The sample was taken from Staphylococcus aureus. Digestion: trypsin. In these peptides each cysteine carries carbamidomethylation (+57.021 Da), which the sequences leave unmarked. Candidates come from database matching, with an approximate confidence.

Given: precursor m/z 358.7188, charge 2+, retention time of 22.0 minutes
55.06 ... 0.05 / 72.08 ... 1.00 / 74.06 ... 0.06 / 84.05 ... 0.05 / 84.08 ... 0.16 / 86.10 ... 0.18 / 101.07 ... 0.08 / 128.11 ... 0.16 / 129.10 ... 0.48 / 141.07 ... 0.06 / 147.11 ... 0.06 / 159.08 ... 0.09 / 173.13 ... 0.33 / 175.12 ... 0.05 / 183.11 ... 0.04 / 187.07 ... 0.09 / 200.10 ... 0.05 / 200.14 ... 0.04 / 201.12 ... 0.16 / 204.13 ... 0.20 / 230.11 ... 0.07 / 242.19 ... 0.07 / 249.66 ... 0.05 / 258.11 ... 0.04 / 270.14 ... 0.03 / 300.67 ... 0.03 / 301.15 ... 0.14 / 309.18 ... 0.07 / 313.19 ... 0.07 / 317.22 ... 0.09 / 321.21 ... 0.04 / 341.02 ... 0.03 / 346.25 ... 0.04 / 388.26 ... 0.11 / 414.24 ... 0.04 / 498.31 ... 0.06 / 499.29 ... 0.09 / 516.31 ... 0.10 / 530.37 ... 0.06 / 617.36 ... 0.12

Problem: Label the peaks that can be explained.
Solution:
204.13: y2
317.22: y3
388.26: y4
516.31: y5
617.36: y6
309.18: y6^2+
201.12: b2
321.21: b6^2+
499.29: y5-NH3
300.67: y6-NH3^2+
183.11: b2-H2O
173.13: a2
200.10: int. QA
230.11: int. TQ
242.19: int. LK
301.15: int. TQA
313.19: int. QAL
414.24: int. TQAL
72.08: V immonium
74.06: T immonium
84.05: Q-NH3 immonium
84.08: K-NH3 immonium
86.10: L/I immonium
101.07: Q immonium

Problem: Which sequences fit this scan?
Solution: {"VTQALKG": "99%"}

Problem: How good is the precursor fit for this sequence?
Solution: theoretical_mz=358.7187; error=+0.3 ppm.

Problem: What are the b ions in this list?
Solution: b2 and b6.

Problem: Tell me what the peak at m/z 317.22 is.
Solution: m/z 317.22 is y3: the last 3 residues (LKG), charge 1+.